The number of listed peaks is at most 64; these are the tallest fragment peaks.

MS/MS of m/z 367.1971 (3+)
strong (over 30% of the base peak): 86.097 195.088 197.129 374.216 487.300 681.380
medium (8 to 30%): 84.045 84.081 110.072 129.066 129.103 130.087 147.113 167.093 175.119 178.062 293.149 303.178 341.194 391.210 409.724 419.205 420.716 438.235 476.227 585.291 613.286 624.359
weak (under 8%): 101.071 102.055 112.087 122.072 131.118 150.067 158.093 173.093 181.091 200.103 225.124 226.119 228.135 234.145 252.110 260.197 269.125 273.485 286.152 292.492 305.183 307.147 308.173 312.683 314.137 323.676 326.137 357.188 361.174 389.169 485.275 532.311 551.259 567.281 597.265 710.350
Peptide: [-18.0106]-EIGHGHLAQR, probability 0.99
Modifications: cyclisation to pyroglutamate on the N-terminus
Molecular formula: C47H74N18O13
Calculated mass: 1098.5683 Da
Precursor mass error: +1.1 ppm
Explained intensity: 75%
Backbone bonds with an ion: 8 of 9
Order not shown by the fragments: E1-I2
Explained peaks:
175.119  y(1)
303.178  y(2)
374.216  y(3)
487.300  y(4)
624.359  y(5)
312.683  y(5)^2
681.380  y(6)
341.194  y(6)^2
409.724  y(7)^2
273.485  y(7)^3
438.235  y(8)^2
292.492  y(8)^3
225.124  b(2)
419.205  b(4)
476.227  b(5)
613.286  b(6)
307.147  b(6)^2
158.093  y(1)-17
286.152  y(2)-17
357.188  y(3)-17
84.045  a(1)
197.129  a(2)
391.210  a(4)
585.291  a(6)
167.093  internal-GH-28
195.088  internal-GH
200.103  internal-AQ
252.110  internal-GHG
308.173  internal-IGH
389.169  internal-GHGH
86.097  Imm-L/I
101.071  Imm-Q
102.055  Imm-E
110.072  Imm-H
112.087  Imm-R-17

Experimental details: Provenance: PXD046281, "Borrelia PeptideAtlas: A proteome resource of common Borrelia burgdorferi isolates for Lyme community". The biological material was derived from Borreliella burgdorferi. The sample: run type: fraction series; strain: B31-5A4; extract: total proteome, high pH reversed-phase fractionation; fraction: fraction 3.